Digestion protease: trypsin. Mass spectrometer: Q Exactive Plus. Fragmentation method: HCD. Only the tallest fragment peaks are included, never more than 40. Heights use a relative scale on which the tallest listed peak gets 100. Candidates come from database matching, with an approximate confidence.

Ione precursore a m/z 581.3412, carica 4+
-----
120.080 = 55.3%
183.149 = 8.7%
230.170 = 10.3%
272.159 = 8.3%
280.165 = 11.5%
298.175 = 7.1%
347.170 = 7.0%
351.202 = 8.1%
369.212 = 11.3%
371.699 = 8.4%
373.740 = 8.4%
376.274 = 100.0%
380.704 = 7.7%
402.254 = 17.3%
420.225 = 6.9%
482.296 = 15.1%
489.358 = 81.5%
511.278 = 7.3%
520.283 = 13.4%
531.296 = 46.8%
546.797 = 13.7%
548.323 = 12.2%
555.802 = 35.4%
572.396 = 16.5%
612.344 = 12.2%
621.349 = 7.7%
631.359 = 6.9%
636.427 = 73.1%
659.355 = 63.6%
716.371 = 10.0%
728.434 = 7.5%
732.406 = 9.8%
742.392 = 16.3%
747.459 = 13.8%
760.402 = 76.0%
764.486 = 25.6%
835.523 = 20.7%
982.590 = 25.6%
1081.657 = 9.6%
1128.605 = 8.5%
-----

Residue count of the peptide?
17 residues.

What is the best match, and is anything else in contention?
- [TMT6plex]-TAEQTPLSALVFAQFIK[TMT6plex]	99%

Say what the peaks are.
[(376.274, "y1"), (489.358, "y2"), (636.427, "y3"), (764.486, "y4"), (835.523, "y5"), (982.590, "y6"), (1081.657, "y7"), (402.254, "b2"), (531.296, "b3"), (659.355, "b4"), (760.402, "b5"), (1128.605, "b9"), (747.459, "y4-17"), (742.392, "b5-18"), (631.359, "a4"), (732.406, "a5"), (272.159, "LSA internal"), (280.165, "PLS-18 internal"), (298.175, "PLS internal"), (347.170, "FAQ internal"), (369.212, "PLSA internal"), (482.296, "PLSAL internal"), (120.080, "imm(F)"), (230.170, "whole tag")]

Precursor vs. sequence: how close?
With a calculated m/z of 581.3423, the error comes to -1.9 ppm.

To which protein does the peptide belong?
aldehyde dehydrogenase (NAD(+)) (CTHT_0006570, G0RYG1, Chaetomium thermophilum), residues 283 to 299.

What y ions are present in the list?
y1, y2, y3, y4, y5, y6 and y7.